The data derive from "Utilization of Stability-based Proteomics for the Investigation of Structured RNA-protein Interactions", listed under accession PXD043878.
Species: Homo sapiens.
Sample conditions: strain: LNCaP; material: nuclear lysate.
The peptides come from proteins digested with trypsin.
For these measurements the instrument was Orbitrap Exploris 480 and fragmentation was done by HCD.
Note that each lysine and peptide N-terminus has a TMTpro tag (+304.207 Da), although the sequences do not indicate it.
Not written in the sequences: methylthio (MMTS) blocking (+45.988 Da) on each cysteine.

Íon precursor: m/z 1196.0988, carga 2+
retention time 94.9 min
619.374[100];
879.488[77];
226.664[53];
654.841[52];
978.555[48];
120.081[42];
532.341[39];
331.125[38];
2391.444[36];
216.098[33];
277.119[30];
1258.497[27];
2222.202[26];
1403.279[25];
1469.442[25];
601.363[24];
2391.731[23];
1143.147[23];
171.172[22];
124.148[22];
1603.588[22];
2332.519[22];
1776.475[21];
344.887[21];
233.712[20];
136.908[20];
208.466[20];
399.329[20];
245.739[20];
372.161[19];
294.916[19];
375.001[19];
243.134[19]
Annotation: 120.081 (F immonium); 277.119 (y2-NH3+); 331.125 (internal SNE); 532.341 (b2+); 601.363 (b3-H2O+); 619.374 (b3+); 879.488 (b5+); 978.555 (b6+)
Match: NLSPYVSNELLEEAFSQF (0.60)